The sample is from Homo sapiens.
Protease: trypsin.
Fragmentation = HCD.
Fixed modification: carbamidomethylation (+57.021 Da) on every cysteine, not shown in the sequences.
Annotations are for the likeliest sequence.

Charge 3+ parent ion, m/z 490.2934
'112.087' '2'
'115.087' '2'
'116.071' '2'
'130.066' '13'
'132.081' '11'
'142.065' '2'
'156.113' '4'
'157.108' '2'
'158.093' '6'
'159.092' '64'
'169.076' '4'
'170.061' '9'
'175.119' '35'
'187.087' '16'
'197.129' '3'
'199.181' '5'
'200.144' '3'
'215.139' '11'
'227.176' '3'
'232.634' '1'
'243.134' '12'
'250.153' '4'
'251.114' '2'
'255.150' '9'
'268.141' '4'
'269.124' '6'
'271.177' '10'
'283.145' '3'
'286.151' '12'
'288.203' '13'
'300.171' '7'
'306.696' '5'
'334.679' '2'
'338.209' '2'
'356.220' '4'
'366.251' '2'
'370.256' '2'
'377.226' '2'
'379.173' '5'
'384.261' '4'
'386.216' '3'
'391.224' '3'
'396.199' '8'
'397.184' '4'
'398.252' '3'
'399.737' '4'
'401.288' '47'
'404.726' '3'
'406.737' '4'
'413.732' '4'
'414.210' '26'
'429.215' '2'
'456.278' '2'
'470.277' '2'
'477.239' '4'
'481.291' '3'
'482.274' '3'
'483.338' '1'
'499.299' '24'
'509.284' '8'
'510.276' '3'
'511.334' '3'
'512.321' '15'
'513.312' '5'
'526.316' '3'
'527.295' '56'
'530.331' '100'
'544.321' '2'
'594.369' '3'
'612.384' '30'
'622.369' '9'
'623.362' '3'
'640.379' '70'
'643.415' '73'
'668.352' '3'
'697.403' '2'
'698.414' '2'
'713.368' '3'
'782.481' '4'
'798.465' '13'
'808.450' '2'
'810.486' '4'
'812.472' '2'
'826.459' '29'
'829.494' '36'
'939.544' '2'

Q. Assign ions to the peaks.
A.
175.119  y1 +R
288.203  y2 +L
401.288  y3 +L
530.331  y4 +E
643.415  y5 +L
829.494  y6 +W
286.151  b2 +ER
414.210  b3 +Q
527.295  b4 +L
640.379  b5 +L
826.459  b6 +W
413.732  b6^2
939.544  b7 +L
470.277  b7^2
157.108  y1-18
158.093  y1-17
271.177  y2-17
384.261  y3-17
512.321  y4-18
812.472  y6-17
406.737  y6-17^2
268.141  b2-18
269.124  b2-17
396.199  b3-18
397.184  b3-17
509.284  b4-18
622.369  b5-18
808.450  b6-18
404.726  b6-18^2
386.216  a3
499.299  a4
612.384  a5
798.465  a6
199.181  int. LL-28
215.139  int. LE-28
227.176  int. LL
243.134  int. LE
300.171  int. LW
338.209  int. LEL-18
356.220  int. LEL
398.252  int. RQL
429.215  int. WLE
511.334  int. RQLL
112.087  immonium R-17
159.092  immonium W

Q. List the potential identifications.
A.
1. ERQLLWLELLR (confidence 0.99)

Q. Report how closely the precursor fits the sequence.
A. Against the calculated m/z of 490.2927, the error is +1.5 ppm.